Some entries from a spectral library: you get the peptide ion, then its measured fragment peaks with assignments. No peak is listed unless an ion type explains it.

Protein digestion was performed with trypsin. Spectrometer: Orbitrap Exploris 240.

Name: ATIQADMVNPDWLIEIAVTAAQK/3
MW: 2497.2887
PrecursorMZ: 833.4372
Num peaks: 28
159.092 100 imm(W)
213.088 27 internal-PD
215.139 15 internal-TI
242.151 18 internal-IQ
243.134 23 internal-IE
268.166 11 b3-18
275.171 13 y2
346.209 24 y3
399.166 16 internal-PDW
414.235 27 b4
417.246 45 y4
485.274 13 b5
512.252 14 internal-PDWL
518.292 69 y5
600.298 9 b6
617.359 52 y6
688.396 64 y7
713.326 12 b7-18
731.341 13 b7
801.487 47 y8
812.397 14 b8-18
830.411 28 b8
930.525 73 y9
944.454 31 b9
1043.604 44 y10
1156.536 24 b11
1156.692 19 y11
1455.688 12 b13
Probability: 99%

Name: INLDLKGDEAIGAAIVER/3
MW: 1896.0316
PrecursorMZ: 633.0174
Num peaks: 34
157.134 9 internal-AI-28
175.119 14 y1
185.129 7 internal-AI
201.123 7 internal-LD-28
211.108 7 b2-17
228.134 33 b2
229.118 11 internal-LD
242.150 4 internal-AIG
242.187 3 internal-LK
304.162 5 y2
313.188 3 internal-AIGA
342.202 5 internal-LDL
343.161 4 internal-NLD
373.134 4 internal-GDEA
403.229 17 y3
414.235 3 internal-DLKG
456.246 9 b4
516.313 21 y4
569.325 3 b5
587.350 26 y5
658.389 17 y6
664.862 10 y13^2
698.387 4 y7-17
715.409 100 y7
754.445 3 b7
828.493 13 y8
892.476 4 y17^2
899.529 6 y9
981.485 3 b9-17
998.515 6 b9
1051.539 3 b10-18
1052.531 4 b10-17
1069.554 17 b10
1200.620 15 y12
Probability: 99%